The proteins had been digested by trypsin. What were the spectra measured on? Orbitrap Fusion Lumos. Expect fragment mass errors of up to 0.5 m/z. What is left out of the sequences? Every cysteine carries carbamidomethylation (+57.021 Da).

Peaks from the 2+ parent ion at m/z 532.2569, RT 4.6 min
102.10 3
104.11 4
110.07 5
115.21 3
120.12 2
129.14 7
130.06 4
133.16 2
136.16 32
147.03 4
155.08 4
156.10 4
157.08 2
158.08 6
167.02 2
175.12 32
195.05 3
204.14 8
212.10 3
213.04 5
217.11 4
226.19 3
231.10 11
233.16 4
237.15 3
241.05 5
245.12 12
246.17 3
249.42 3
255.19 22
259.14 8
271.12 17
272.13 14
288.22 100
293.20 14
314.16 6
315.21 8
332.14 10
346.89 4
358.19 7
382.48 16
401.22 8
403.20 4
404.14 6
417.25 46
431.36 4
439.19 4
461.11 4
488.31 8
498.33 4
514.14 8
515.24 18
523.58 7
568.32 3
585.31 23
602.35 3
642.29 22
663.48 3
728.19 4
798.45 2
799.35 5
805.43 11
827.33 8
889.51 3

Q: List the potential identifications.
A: EEYGPGVQGK
Estimated confidence: confident

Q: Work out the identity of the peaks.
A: y1+ at 147.03, y2+ at 204.14, y3+ at 332.14, y4+ at 431.36, y5+ at 488.31, y5++ at 245.12, y6+ at 585.31, y6++ at 293.20, y7+ at 642.29, y8+ at 805.43, y8++ at 403.20, b2+ at 259.14, y1-H2O+ at 129.14, y3-H2O+ at 314.16, y3-NH3+ at 315.21, y6-NH3+ at 568.32, b2-H2O+ at 241.05, b3-H2O+ at 404.14, b4-H2O+ at 461.11, a1+ at 102.10, a2+ at 231.10, imm. Y at 136.16

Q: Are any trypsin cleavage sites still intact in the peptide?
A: No missed sites.

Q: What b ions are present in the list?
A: b2.